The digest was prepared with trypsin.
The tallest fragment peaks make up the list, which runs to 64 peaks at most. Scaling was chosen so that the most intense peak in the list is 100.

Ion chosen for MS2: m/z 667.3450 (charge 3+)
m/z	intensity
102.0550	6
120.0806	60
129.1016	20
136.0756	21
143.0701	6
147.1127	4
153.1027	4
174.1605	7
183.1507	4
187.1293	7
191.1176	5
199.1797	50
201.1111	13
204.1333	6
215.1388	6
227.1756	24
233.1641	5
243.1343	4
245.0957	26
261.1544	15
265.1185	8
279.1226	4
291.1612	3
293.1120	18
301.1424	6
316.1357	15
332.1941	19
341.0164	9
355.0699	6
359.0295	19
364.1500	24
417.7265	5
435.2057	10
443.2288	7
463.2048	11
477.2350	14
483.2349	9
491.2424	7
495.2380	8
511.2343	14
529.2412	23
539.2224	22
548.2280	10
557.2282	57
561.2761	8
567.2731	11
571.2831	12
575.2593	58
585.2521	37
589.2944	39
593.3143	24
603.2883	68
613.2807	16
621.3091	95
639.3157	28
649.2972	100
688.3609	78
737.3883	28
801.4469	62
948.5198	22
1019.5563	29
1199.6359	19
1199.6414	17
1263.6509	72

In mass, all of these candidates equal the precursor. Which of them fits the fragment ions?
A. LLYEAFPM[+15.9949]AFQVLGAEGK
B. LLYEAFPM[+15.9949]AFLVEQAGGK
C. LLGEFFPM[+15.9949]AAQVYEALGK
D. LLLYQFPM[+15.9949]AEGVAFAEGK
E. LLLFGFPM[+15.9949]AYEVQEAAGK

B
Count of matched b and y ions: 8 for A, 12 for B, 3 for C, 3 for D and 3 for E.

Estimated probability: 0.99
Fragment matches: [(102.0550, "imm. E"), (120.0806, "imm. F"), (129.1016, "y1-H2O"), (136.0756, "imm. Y"), (147.1127, "y1"), (199.1797, "a2"), (204.1333, "y2"), (227.1756, "b2"), (261.1544, "y3"), (316.1357, "internal PM[+15.9949]A"), (332.1941, "y4"), (364.1500, "internal YEA"), (443.2288, "y5-NH3"), (463.2048, "internal AFPM[+15.9949]"), (477.2350, "internal LYEA"), (571.2831, "y6-H2O"), (589.2944, "y6"), (688.3609, "y7"), (737.3883, "b6"), (801.4469, "y8"), (948.5198, "y9"), (1019.5563, "y10"), (1199.6414, "y12-CH4SO"), (1263.6509, "y12")]